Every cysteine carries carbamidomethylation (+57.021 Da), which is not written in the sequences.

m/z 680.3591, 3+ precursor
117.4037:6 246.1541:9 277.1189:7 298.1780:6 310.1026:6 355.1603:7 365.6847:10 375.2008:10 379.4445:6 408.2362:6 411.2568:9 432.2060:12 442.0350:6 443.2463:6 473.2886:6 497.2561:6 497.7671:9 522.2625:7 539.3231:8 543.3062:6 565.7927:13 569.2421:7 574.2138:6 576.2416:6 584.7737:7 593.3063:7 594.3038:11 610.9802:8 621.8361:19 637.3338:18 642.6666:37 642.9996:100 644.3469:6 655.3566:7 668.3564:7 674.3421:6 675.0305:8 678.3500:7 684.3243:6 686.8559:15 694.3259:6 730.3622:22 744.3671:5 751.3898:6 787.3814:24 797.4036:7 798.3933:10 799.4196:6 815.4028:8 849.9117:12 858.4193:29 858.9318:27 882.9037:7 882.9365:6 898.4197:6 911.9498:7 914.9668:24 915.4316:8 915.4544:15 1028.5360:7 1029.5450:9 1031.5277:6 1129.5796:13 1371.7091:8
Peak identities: y17+++ 642.6666, y15++ 858.4193, y16++ 914.9668, y7 787.3814, y6 730.3622, y11++ 621.8361, y8 915.4544, y10 1129.5796, y15-NH3++ 849.9117, y6++ 365.6847, y3 375.2008, y2 246.1541, y9 M+1 1029.5450, b4 411.2568, b5 539.3231, y12 1371.7091, b7 797.4036, y9 1028.5360, y5 593.3063, b6 668.3564, y4 522.2625, y8-NH3 898.4197, p-H2O+++ 674.3421, internal PLSQEE 684.3243, internal PLS 298.1780
Peptide call: IPLSQEEITLQGHAFEAR
Certainty: 99%
Modified residues: none | Elemental formula: C90H143N25O29 | Monoisotopic mass: 2038.0484 Da | Error: +3.5 ppm | Bonds covered: 16 of 17 | Protein's organism: Homo sapiens | Observed mass: 2038.055 Da | Residues the ladder does not order: A17-R18

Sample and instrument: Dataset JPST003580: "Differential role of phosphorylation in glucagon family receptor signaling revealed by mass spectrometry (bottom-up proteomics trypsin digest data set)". In terms of species, the sample is from Homo sapiens. The proteins had been digested by trypsin.